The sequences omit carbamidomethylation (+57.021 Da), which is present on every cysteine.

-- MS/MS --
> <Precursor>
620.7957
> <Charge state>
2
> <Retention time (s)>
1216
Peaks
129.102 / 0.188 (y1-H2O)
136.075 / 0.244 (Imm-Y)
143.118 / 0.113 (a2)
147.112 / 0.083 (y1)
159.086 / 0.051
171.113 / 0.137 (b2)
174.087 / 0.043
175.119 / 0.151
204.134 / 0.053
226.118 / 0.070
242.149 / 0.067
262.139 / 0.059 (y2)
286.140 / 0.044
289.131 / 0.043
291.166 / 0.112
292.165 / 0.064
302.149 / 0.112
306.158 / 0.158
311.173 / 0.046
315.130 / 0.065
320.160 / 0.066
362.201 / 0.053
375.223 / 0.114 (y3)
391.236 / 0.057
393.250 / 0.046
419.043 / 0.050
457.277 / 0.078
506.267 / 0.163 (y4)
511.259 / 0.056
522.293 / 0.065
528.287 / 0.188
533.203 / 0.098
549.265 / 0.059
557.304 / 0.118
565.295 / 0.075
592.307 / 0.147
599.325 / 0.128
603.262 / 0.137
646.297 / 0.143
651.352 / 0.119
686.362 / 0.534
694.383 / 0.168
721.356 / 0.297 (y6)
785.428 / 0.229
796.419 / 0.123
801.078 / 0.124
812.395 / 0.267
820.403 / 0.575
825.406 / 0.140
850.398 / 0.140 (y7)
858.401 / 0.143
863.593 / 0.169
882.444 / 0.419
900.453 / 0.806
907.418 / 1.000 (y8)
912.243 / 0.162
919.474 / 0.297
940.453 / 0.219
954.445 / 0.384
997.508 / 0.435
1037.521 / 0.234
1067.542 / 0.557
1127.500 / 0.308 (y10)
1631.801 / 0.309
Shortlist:
- LGYGESQMLDK [very high]
Chemical formula: C53H85N13O19S; Precursor error: -3.0 ppm; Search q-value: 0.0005; Protein: V-type proton ATPase subunit (CHLRE_03g176250v5, A8IDY0); Location: 281-291; Organism: Chlamydomonas reinhardtii; Order not shown by the fragments: S6-Q7

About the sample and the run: In terms of species, the sample is from Chlamydomonas reinhardtii. Recorded for this sample: material: cells, membrane-enriched pellet; treatment: UV-B; time: 16 h; medium: High Salt Medium. The enzyme used for digestion was trypsin. Analysis was carried out on Q Exactive HF.